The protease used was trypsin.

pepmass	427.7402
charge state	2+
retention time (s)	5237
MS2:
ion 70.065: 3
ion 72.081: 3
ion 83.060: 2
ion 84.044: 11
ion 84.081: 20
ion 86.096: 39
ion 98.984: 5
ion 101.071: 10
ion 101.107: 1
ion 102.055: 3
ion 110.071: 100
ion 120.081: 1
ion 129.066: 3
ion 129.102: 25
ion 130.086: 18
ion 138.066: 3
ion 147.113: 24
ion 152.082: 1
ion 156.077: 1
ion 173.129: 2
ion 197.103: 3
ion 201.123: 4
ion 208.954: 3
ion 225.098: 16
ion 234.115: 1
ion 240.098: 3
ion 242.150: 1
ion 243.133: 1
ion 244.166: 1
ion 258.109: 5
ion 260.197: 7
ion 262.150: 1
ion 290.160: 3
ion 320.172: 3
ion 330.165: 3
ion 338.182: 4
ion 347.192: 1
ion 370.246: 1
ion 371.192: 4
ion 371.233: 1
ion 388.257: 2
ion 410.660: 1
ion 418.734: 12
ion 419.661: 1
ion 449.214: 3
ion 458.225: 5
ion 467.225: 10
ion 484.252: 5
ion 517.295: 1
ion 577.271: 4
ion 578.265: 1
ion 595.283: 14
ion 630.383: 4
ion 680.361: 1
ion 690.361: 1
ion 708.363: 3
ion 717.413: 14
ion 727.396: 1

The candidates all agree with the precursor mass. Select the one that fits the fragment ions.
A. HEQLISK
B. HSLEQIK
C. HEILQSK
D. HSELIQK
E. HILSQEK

Which one? B, HSLEQIK.

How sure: very likely
Runners-up: HSIEQLK - long shot
Ions assigned (first sequence):
84.04,imm. E-H2O
84.08,imm. K-NH3
86.10,imm. L/I
101.07,imm. Q
101.11,imm. K
102.06,imm. E
110.07,imm. H
129.10,y1-H2O
130.09,y1-NH3
147.11,y1
173.13,internal SL-CO
197.10,a2
201.12,internal SL
225.10,b2
234.12,b4^2+
240.10,internal EQ-H2O
242.15,internal QI
243.13,internal LE
258.11,internal EQ
260.20,y2
320.17,b3-H2O
330.17,internal SLE
338.18,b3
370.25,y3-H2O
371.19,internal LEQ
388.26,y3
418.73,precursor-H2O^2+
449.21,b4-H2O
458.23,internal SLEQ
467.23,b4
517.30,y4
577.27,b5-H2O
595.28,b5
630.38,y5
690.36,b6-H2O
708.36,b6
717.41,y6